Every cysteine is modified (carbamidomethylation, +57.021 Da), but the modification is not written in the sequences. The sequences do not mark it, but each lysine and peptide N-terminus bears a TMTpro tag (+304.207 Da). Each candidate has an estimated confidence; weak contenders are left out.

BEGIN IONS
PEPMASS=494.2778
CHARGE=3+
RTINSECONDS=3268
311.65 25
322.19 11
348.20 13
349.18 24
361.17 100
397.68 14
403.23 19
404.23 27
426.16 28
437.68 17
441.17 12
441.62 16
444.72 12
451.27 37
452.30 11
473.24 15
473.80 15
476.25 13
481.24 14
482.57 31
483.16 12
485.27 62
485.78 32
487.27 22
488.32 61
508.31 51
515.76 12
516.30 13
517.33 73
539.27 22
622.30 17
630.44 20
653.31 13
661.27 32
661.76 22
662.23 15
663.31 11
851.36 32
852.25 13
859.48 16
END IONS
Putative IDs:
  VILGGDHYFR (confident)
Precursor error: -2.9 ppm | Cleavages seen: 7 of 9 | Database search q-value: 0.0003 | Order not fixed by the main ion series: G5-D6, F9-R10
Peaks accounted for: 311.65 y(4)^2, 322.19 y(2), 397.68 y(6)^2, 404.23 b(1), 426.16 y(7)^2, 482.57 y(8)^2, 485.27 y(3), 488.32 prec-H2O^3, 517.33 b(2), 539.27 y(9)^2, 622.30 y(4), 630.44 b(3), 851.36 y(7), 852.25 y(7) 13C, 859.48 b(6)

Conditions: The material is from Homo sapiens. Recorded for this sample: strain: Ramos; material: cells; extract: streptavidin enrichment of probe-labelled proteins (protein-directed ABPP); method: TMT multiplex, MS3, Orbitrap; multiplexed conditions: DMSO or competitors FWG-1A, FWG-1B, FWG-2A, FWG-2B (50 µM, 3 h) followed by alkyne probes FWG-3A, FWG-3B, FWG-4A, FWG-4B (10 µM, 1 h); fraction: 09. Digestion: trypsin. The experiment used CID for fragmentation. MS2 resolution: low (0.5 m/z tolerance).